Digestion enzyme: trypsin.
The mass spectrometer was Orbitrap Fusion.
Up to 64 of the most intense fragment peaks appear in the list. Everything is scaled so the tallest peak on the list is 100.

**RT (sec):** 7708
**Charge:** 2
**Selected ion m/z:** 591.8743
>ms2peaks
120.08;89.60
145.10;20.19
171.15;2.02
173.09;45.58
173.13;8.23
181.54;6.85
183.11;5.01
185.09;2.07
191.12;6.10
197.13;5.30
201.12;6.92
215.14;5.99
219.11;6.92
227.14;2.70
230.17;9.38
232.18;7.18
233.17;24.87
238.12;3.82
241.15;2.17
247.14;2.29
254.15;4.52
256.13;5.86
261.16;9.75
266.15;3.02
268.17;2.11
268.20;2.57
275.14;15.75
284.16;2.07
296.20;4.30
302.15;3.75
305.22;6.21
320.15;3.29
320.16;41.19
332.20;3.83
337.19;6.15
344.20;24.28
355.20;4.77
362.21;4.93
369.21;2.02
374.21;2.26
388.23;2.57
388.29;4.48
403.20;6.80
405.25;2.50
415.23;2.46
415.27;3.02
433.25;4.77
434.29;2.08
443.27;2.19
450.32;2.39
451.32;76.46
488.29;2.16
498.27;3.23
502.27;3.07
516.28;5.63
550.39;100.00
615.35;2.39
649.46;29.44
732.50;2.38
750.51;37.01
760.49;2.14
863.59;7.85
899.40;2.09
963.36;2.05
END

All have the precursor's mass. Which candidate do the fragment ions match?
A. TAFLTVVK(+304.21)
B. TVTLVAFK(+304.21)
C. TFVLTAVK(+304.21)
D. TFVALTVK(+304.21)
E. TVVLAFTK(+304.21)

Answer: A

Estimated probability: 0.99
Fragment ions: 120.08 immonium F; 145.10 a2; 173.09 b2; 173.13 internal TV-CO; 183.11 internal TV-H2O; 191.12 internal AF-CO; 197.13 internal LT-H2O; 201.12 internal TV; 215.14 internal LT; 219.11 internal AF; 233.17 internal FL-CO; 261.16 internal FL; 302.15 b3-H2O; 305.22 tag ion; 320.16 b3; 332.20 internal AFL; 344.20 internal FLT-H2O; 362.21 internal FLT; 405.25 a4; 415.23 b4-H2O; 433.25 b4; 434.29 y1-NH3; 451.32 y1; 516.28 b5-H2O; 550.39 y2; 615.35 b6-H2O; 649.46 y3; 732.50 y4-H2O; 750.51 y4; 863.59 y5